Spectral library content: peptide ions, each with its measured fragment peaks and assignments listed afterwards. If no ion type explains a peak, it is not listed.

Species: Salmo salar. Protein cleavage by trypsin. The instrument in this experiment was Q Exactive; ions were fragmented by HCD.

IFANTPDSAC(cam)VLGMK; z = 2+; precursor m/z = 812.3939
[104.053 137] imm M
[120.081 771] imm F
[129.102 295] y1-H2O
[130.086 136] y1-NH3
[133.043 113] imm C(cam)
[147.112 253] y1
[186.087 158] AN internal
[198.086 74] NT-H2O internal
[213.086 97] PD internal
[216.097 222] NT internal
[219.112 112] FA internal
[233.164 999] a2
[261.159 725] b2
[269.124 169] ANT-H2O internal
[278.153 82] y2
[287.135 267] ANT internal
[332.196 168] b3
[333.155 137] FAN internal
[335.174 231] y3
[371.157 94] PDSA internal
[434.202 74] FANT internal
[448.257 290] y4
[530.263 70] b5-NH3
[539.252 204] y10++
[580.771 85] y11-H2O++
[637.796 116] y12-H2O++
[638.289 108] y12-NH3++
[707.358 152] y6
[865.421 183] y8
[980.441 71] y9
[1077.502 659] y10
[1178.541 86] y11
ID confidence: very strong, 99%

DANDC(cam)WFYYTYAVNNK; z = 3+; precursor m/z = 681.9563
[120.081 213] imm F
[129.102 96] y1-H2O
[130.086 30] y1-NH3
[133.043 22] imm C(cam)
[136.076 999] imm Y
[143.118 31] AV-CO internal
[147.113 57] y1
[159.076 129] a2
[159.091 99] imm W
[171.112 29] AV internal
[187.071 53] b2
[207.113 29] YA-CO internal
[229.094 23] NN internal
[230.078 39] ND internal
[235.108 31] YA internal
[237.123 103] YT-CO internal
[244.129 21] y2-NH3
[247.105 27] YT-H2O internal
[261.156 54] y2
[265.118 52] YT internal
[276.065 35] DC(cam) internal
[301.114 18] b3
[319.123 37] C(cam)W-CO internal
[336.155 22] TYA internal
[347.116 26] C(cam)W internal
[358.173 53] y3-NH3
[375.199 126] y3
[390.105 22] NDC(cam) internal
[416.139 26] b4
[457.239 18] y4-NH3
[474.267 115] y4
[494.184 25] C(cam)WF internal
[545.306 130] y5
[708.366 105] y6
[809.416 77] y7
[892.293 18] b7-NH3
[972.483 40] y8
ID confidence: very strong, 99%

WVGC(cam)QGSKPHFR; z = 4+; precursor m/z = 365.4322
[101.071 171] imm Q
[110.071 92] imm H
[120.081 53] imm F
[133.043 106] imm C(cam)
[159.092 608] imm W
[175.119 193] y1
[190.064 50] GC(cam)-CO internal
[198.124 74] SK-H2O internal
[207.124 39] PH-CO internal
[216.134 163] SK internal
[218.059 86] GC(cam) internal
[230.127 72] y3++
[235.119 132] PH internal
[258.160 285] a2
[278.653 203] y4++
[286.156 42] b2
[322.187 216] y2
[342.701 79] y5++
[343.174 153] b3
[386.218 36] y6++
[414.727 206] y7++
[459.246 133] y3
[469.752 157] y8-H2O++
[470.245 404] y8-NH3++
[503.206 36] b4
[539.271 51] y4-NH3
[556.299 999] y4
[578.766 47] y10-NH3++
[587.281 68] y10++
[684.398 43] y5
[828.453 44] y7
ID confidence: very strong, 99%

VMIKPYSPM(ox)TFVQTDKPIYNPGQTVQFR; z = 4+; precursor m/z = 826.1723
[101.071 163] imm Q
[120.081 606] imm F
[136.076 515] imm Y
[155.081 148] PG internal
[175.119 286] y1
[183.149 215] PI-CO internal
[185.092 200] SP internal
[203.121 813] a2
[211.144 119] PI internal
[212.102 130] NP internal
[228.134 133] b4-NH3++
[230.114 134] QT internal
[231.116 738] b2
[242.186 205] IK internal
[245.095 155] PM(ox) internal
[283.139 248] PGQ internal
[322.186 154] y2
[344.200 148] b3
[348.154 127] PYS internal
[374.206 123] PIY internal
[450.247 265] y3
[457.745 89] y8-H2O++
[458.745 118] b8++
[466.751 757] y8++
[476.249 136] KPYS internal
[488.249 90] PIYN internal
[549.315 286] y4
[573.786 204] b10-H2O++
[633.326 119] y5-NH3
[647.321 115] b11-H2O++
[650.360 551] y5
[778.423 317] y6
[818.407 102] y7-NH3
[819.440 324] b7
[835.441 478] y7
[882.454 98] y15++
[882.955 126] y15++ isotope
[915.464 113] y8-NH3
[932.492 999] y8
[937.468 99] y16-H2O++
[937.964 222] y16-NH3++
[946.481 121] y16++
[996.011 112] y17++
[1046.528 145] y9
[1209.580 144] y10
[1419.728 256] y12
ID confidence: very strong, 99%

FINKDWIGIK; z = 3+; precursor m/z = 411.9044
[120.081 999] imm F
[129.102 269] y1-H2O
[130.086 169] y1-NH3
[143.118 54] IG-CO internal
[147.113 259] y1
[159.092 58] imm W
[171.113 14] IG internal
[228.135 14] IN internal
[233.165 281] a2
[243.145 44] b2-H2O
[260.197 35] y2
[261.160 34] b2
[272.175 15] WI-CO internal
[274.119 12] DW-CO internal
[300.171 16] WI internal
[302.113 33] DW internal
[317.218 171] y3
[357.189 19] b3-H2O
[358.170 28] NKD internal
[415.196 13] DWI internal
[421.742 17] y7-NH3++
[430.254 24] y7++
[430.303 55] y4
[471.255 18] INKD internal
[472.217 25] DWIG internal
[478.763 35] y8-NH3++
[487.276 59] y8++
[543.817 16] y9++
[544.252 15] NKDW internal
[600.315 12] b5-H2O
[616.380 49] y5
[618.319 20] b5
[731.409 113] y6
[804.404 14] b6
[859.501 27] y7
[973.545 15] y8
ID confidence: very strong, 99%

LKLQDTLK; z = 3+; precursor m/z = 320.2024
[101.071 23] imm Q
[101.108 39] imm K
[129.102 999] y1-H2O
[130.086 357] y1-NH3
[147.113 500] y1
[224.176 30] b2-H2O
[225.159 53] b2-NH3
[242.186 143] b2
[260.196 128] y2
[327.128 33] QDT-H2O internal
[345.140 23] QDT internal
[357.178 32] LQD internal
[361.244 128] y3
[414.745 123] y7-NH3++
[423.257 114] y7++
[476.272 91] y4
[485.272 45] KLQD internal
[586.319 59] y5-H2O
[587.303 131] y5-NH3
[604.328 75] y5
[682.375 48] b6-NH3
[699.405 26] b6
[700.390 33] y6-NH3
[717.412 113] y6
ID confidence: very strong, 99%